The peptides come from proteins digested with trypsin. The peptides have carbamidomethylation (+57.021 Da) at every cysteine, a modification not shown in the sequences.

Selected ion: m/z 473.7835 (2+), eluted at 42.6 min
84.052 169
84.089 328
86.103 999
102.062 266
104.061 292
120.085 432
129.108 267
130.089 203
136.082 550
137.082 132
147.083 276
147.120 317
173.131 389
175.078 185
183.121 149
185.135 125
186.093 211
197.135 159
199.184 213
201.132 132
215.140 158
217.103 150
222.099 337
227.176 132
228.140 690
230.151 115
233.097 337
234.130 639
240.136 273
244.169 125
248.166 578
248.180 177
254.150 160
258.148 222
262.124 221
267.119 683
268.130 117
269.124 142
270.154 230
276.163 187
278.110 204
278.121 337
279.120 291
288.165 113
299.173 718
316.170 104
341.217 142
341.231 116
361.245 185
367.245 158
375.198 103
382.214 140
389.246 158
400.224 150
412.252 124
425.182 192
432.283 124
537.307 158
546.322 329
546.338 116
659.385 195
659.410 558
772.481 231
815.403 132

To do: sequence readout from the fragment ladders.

Taking the precursor at m/z 473.7835 with its charge of 2+, we get a neutral mass of 945.552 Da.

y series, read from the C-terminus, beginning at water plus a proton (19.018):
y2 248.166: +229.148 = possibly K + T (order not shown)
y3 361.245: +113.079 = L/I
y4 432.283: +71.038 = A
y5 546.322: +114.039 = N
y6 659.410: +113.088 = L/I
y7 772.481: +113.071 = L/I
Delta mass, final y ion to intact peptide (MH+): 174.08 = tentatively S + S

With a proton (1.007) as the starting point, the b ladder from the N-terminus reads:
b2 175.078: +174.071 = tentatively S + S
b3 288.165: +113.087 = L/I

What the steps support is {174.071}LLNAL{229.148}; they leave the rest open. L = Leu or Ile.

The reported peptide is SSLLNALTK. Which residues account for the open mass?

SS accounts for the 174.071 gap (calc. 174.064).
TK accounts for the 229.148 gap (calc. 229.143).
The whole peptide comes to 945.549 Da, against 945.552 measured.

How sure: confident, 99%
Annotation:
130.089  y1-NH3
175.078  b2
230.151  y2-H2O
248.166  y2
270.154  b3-H2O
288.165  b3
361.245  y3
432.283  y4
546.322  y5
659.410  y6
772.481  y7